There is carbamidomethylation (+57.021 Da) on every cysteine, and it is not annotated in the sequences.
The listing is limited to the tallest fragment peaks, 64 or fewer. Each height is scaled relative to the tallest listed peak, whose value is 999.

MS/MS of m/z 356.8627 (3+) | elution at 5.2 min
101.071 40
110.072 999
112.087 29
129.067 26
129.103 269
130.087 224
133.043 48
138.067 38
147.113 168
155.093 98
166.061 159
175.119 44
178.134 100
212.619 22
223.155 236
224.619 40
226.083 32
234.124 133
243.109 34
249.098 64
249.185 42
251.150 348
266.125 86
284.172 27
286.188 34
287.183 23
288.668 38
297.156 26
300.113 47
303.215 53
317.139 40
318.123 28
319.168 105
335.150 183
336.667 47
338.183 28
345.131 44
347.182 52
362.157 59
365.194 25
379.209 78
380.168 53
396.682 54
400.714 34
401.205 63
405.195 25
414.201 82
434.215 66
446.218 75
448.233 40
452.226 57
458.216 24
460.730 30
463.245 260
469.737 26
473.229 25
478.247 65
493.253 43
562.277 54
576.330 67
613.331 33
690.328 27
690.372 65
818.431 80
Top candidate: LHQNICRK - 99%
Modifications: only the fixed ones | Calculated monoisotopic mass: 1067.5658 Da | Precursor mass error: +0.4 ppm | Explained intensity: 65% | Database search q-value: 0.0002 | Source protein: Phenylalanine--tRNA ligase beta subunit (Farsb, Q9WUA2) | Observed mass: 1067.566 Da
Assigned peaks:
101.071 40 Q immonium
110.072 999 H immonium
112.087 29 R-NH3 immonium
129.067 26 none
129.103 269 y1-H2O
130.087 224 y1-NH3
133.043 48 C(cam) immonium
138.067 38 none
147.113 168 y1
155.093 98 none
166.061 159 none
175.119 44 none
178.134 100 none
212.619 22 none
223.155 236 a2
224.619 40 none
226.083 32 none
234.124 133 none
243.109 34 QN internal
249.098 64 none
249.185 42 none
251.150 348 b2
266.125 86 HQ internal
284.172 27 none
286.188 34 y2-NH3
287.183 23 none
288.668 38 y4++
297.156 26 none
300.113 47 none
303.215 53 y2
317.139 40 CR internal
318.123 28 none
319.168 105 y7+++
335.150 183 none
336.667 47 none
338.183 28 none
345.131 44 none
347.182 52 none
362.157 59 none
365.194 25 none
379.209 78 b3
380.168 53 HQN internal
396.682 54 none
400.714 34 none
401.205 63 y6-NH3++
405.195 25 none
414.201 82 none
434.215 66 none
446.218 75 y3-NH3
448.233 40 none
452.226 57 none
458.216 24 none
460.730 30 none
463.245 260 y3
469.737 26 y7-NH3++
473.229 25 none
478.247 65 y7++
493.253 43 b4
562.277 54 none
576.330 67 y4
613.331 33 none
690.328 27 none
690.372 65 y5
818.431 80 y6

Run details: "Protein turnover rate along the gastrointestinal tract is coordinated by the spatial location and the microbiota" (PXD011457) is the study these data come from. Sample organism: Mus musculus. Sample details: fraction: SAX fraction pH 11. The proteins were cleaved with trypsin. Fragmentation = HCD.